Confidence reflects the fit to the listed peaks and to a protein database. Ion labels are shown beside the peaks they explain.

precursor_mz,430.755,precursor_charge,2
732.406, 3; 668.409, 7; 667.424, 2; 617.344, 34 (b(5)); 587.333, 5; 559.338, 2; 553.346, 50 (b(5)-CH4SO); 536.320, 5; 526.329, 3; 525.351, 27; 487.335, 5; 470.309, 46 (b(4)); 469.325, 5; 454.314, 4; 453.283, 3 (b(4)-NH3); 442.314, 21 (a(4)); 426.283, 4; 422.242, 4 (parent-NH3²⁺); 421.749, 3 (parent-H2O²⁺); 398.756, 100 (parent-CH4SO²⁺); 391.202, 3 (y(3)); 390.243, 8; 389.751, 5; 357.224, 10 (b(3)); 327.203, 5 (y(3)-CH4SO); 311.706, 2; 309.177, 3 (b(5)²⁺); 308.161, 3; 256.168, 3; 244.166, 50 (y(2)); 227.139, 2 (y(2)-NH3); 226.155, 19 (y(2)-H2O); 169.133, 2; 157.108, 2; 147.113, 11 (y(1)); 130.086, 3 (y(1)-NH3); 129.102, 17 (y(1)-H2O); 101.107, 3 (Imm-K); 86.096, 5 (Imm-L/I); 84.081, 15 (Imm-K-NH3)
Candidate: RVTIM(+15.99)PK, fair; alternatively RVTLM(+15.99)PK, speculative
These differ only by I and L, which have the same mass.

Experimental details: The material is from Toxoplasma gondii ME49. Sample conditions: strain: ME49; extract: in-gel tryptic digest. The digest was prepared with trypsin. Source instrument: Orbitrap Eclipse.